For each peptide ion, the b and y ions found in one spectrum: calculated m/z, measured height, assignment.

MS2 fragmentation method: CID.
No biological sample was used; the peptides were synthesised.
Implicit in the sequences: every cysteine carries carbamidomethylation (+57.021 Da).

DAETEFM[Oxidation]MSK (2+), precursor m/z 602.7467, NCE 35
- m/z 889.38 (100) "y7"
- m/z 659.29 (66) "y5"
- m/z 509.71 (43) "y8++"
- m/z 788.33 (41) "y6"
- m/z 546.20 (26) "b5"
- m/z 316.11 (24) "b3"
- m/z 1018.42 (22) "y8"
- m/z 1058.38 (21) "b9"
- m/z 365.19 (19) "y3"
- m/z 512.22 (18) "y4"
- m/z 971.35 (16) "b8"
- m/z 417.16 (15) "b4"
- m/z 840.31 (14) "b7"
- m/z 693.27 (10) "b6"
- m/z 187.07 (9) "b2"
- m/z 234.14 (7) "y2"
- m/z 545.23 (4) "y9++"
- m/z 445.19 (2) "y7++"
- m/z 394.67 (1) "y6++"
- m/z 330.15 (1) "y5++"

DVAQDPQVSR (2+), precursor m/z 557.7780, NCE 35
- m/z 450.73 (100) "y8++"
- m/z 701.36 (62) "y6"
- m/z 586.33 (58) "y5"
- m/z 900.45 (31) "y8"
- m/z 829.42 (27) "y7"
- m/z 529.23 (22) "b5"
- m/z 215.10 (18) "b2"
- m/z 262.15 (17) "y2"
- m/z 853.41 (16) "b8"
- m/z 286.14 (13) "b3"
- m/z 415.21 (12) "y7++"
- m/z 414.20 (12) "b4"
- m/z 361.22 (6) "y3"
- m/z 754.34 (3) "b7"
- m/z 940.44 (3) "b9"
- m/z 500.26 (2) "y9++"
- m/z 489.28 (1) "y4"
- m/z 175.12 (1) "y1"
- m/z 293.67 (1) "y5++"
- m/z 626.28 (1) "b6"
- m/z 351.18 (1) "y6++"
- m/z 999.52 (1) "y9"

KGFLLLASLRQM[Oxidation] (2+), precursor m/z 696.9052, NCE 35
- m/z 834.45 (100) "y7"
- m/z 721.37 (95) "y6"
- m/z 650.33 (75) "y5"
- m/z 672.44 (57) "b6"
- m/z 947.53 (52) "y8"
- m/z 614.38 (51) "b11++"
- m/z 559.36 (51) "b5"
- m/z 743.48 (42) "b7"
- m/z 1264.71 (27) "y11"
- m/z 446.28 (27) "b4"
- m/z 450.21 (22) "y3"
- m/z 830.51 (22) "b8"
- m/z 1099.70 (21) "b10"
- m/z 563.30 (21) "y4"
- m/z 943.60 (17) "b9"
- m/z 1060.62 (17) "y9"
- m/z 1227.76 (13) "b11"
- m/z 550.35 (10) "b10++"
- m/z 1207.69 (7) "y10"
- m/z 333.19 (5) "b3"
- m/z 294.11 (5) "y2"
- m/z 474.27 (4) "y8++"
- m/z 604.35 (4) "y10++"
- m/z 361.19 (1) "y6++"
- m/z 372.24 (1) "b7++"
- m/z 472.30 (1) "b9++"
- m/z 186.12 (1) "b2"

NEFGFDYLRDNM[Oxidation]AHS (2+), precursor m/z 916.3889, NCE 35
- m/z 863.87 (100) "b14++"
- m/z 794.85 (48) "y13++"
- m/z 1122.50 (39) "y9"
- m/z 1589.67 (34) "b13"
- m/z 1257.55 (31) "b10"
- m/z 795.34 (21) "b13++"
- m/z 846.35 (20) "y7"
- m/z 710.28 (16) "b6"
- m/z 1237.53 (13) "y10"
- m/z 721.31 (11) "y12++"
- m/z 575.22 (11) "y5"
- m/z 1142.53 (11) "b9"
- m/z 1518.63 (10) "b12"
- m/z 1441.62 (10) "y12"
- m/z 959.44 (10) "y8"
- m/z 873.34 (9) "b7"
- m/z 391.16 (8) "b3"
- m/z 859.37 (8) "y14++"
- m/z 1371.60 (8) "b11"
- m/z 690.25 (8) "y6"
- m/z 692.80 (6) "y11++"
- m/z 595.25 (4) "b5"
- m/z 1384.59 (4) "y11"
- m/z 448.18 (3) "b4"
- m/z 1588.68 (3) "y13"
- m/z 561.75 (3) "y9++"
- m/z 986.43 (2) "b8"
- m/z 314.15 (2) "y3"
- m/z 759.82 (2) "b12++"
- m/z 461.18 (1) "y4"
- m/z 619.27 (1) "y10++"
- m/z 686.30 (1) "b11++"
- m/z 480.22 (1) "y8++"
- m/z 629.28 (1) "b10++"
- m/z 1717.73 (1) "y14"

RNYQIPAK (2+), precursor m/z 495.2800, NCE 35
- m/z 675.36 (100) "b5"
- m/z 315.20 (57) "y3"
- m/z 843.45 (25) "b7"
- m/z 562.27 (16) "b4"
- m/z 218.15 (5) "y2"
- m/z 147.11 (5) "y1"
- m/z 428.29 (5) "y4"
- m/z 833.45 (2) "y7"
- m/z 338.18 (2) "b5++"
- m/z 281.64 (2) "b4++"
- m/z 386.71 (1) "b6++"
- m/z 434.21 (1) "b3"
- m/z 719.41 (1) "y6"
- m/z 772.41 (1) "b6"
- m/z 271.15 (1) "b2"
- m/z 556.35 (1) "y5"
- m/z 422.23 (1) "b7++"
- m/z 417.23 (1) "y7++"
- m/z 360.21 (1) "y6++"